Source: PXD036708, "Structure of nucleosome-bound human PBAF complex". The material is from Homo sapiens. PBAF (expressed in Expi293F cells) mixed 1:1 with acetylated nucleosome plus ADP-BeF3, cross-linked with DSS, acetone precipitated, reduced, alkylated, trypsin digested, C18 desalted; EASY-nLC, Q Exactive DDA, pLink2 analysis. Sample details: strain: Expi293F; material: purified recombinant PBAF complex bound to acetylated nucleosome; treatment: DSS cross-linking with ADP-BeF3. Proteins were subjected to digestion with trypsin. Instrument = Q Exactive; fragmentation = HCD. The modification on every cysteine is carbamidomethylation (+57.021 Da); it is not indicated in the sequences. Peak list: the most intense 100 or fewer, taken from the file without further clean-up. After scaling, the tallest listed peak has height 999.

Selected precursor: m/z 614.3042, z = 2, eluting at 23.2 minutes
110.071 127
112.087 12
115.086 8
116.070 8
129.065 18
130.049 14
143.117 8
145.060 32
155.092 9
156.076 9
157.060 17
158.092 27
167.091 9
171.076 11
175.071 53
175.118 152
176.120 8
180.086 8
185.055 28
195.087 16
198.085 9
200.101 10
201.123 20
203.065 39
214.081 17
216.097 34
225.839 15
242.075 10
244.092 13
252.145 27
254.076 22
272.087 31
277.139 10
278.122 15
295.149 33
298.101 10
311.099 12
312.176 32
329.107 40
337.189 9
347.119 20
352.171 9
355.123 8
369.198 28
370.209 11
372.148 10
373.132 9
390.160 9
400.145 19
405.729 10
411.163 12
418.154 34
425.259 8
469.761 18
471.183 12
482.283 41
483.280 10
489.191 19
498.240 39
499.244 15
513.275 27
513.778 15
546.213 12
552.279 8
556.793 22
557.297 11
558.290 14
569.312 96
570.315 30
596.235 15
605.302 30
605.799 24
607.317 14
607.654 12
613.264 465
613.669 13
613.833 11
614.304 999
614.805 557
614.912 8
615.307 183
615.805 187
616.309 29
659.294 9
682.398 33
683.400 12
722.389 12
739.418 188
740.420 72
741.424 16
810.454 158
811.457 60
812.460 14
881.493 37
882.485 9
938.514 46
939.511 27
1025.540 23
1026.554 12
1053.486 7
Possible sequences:
#1 DSSGAAGLSGLHR [0.99]
Chemical formula: C49H82N18O19
Calculated mass: 1226.6004 Da
Bonds covered: 12 of 12
Taxon: Homo sapiens
Specificity: one end was not made by the enzyme
Peak annotations: p(2+) at 614.304, p(2+) 13C at 614.805, y7 at 739.418, p(2+) 13C3 at 615.805, p(2+) 13C2 at 615.307, y8 at 810.454, y1 at 175.118, immonium H at 110.071, y5 at 569.312, y7 13C at 740.420, y8 13C at 811.457, a2 at 175.071, y10 at 938.514, y4 at 482.283, b4-18 at 329.107, b2 at 203.065, y9 at 881.493, b5 at 418.154, SGA internal at 216.097, y6 at 682.398, y2-17 at 295.149, SG internal at 145.060, y2 at 312.176, b3-18 at 272.087, y5 13C at 570.315, p-18(2+) at 605.302, b2-18 at 185.055, y11(2+) at 513.275, y1-17 at 158.092, y10 13C at 939.511, p-18(2+) 13C at 605.799, y11 at 1025.540, y12(2+) at 556.793, b4 at 347.119, LS internal at 201.123, b6 at 489.191, b5-18 at 400.145, GA internal at 129.065, y10(2+) at 469.761, y7 13C2 at 741.424, y11(2+) 13C at 513.778, y8 13C2 at 812.460, b6-18 at 471.183, y7-17 at 722.389, b7 at 546.213, y6 13C at 683.400, immonium R-17 at 112.087, y7(2+) at 370.209, y12(2+) 13C at 557.297, y8(2+) at 405.729, GAA internal at 200.101, a5 at 390.160, SGA-18 internal at 198.085, b8 at 659.294, y3 at 425.259, y1 13C at 176.120, y5-17 at 552.279, b12 at 1053.486